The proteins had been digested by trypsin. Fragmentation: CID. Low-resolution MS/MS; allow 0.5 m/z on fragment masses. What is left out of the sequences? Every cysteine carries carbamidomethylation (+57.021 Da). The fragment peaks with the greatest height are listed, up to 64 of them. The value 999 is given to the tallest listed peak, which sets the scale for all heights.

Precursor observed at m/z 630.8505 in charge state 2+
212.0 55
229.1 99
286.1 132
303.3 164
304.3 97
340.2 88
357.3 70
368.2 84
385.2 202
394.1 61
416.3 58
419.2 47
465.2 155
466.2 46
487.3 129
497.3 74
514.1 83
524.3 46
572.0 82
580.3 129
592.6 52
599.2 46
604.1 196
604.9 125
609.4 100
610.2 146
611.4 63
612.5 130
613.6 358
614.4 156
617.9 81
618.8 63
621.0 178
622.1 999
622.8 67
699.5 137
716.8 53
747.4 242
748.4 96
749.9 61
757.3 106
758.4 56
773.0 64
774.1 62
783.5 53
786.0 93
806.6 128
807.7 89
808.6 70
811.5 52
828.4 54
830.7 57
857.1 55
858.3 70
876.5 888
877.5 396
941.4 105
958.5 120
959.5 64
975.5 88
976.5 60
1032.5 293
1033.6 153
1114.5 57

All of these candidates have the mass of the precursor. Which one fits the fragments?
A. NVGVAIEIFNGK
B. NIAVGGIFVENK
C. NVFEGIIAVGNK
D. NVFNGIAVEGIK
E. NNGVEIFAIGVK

E, peptide NNGVEIFAIGVK.

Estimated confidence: 99%
Peak identities: precursor-H2O++ 622.1, y8+ 876.5, y8+ M+1 877.5, y10+ 1032.5, y7+ 747.4, b4+ 385.2, y3+ 303.3, y10+ M+1 1033.6, b6-NH3+ 610.2, b3+ 286.1, y5+ 487.3, b9+ 958.5, b7-NH3+ 757.3, b9-NH3+ 941.4, b2+ 229.1, y7+ M+1 748.4, y9+ 975.5, b4-NH3+ 368.2, b5+ 514.1, b5-NH3+ 497.3, a4+ 357.3, b9+ M+1 959.5, b6-NH3+ M+1 611.4, y9+ M+1 976.5, y4+ 416.3, b11+ 1114.5, b7-NH3+ M+1 758.4, b2-NH3+ 212.0, b8-NH3+ 828.4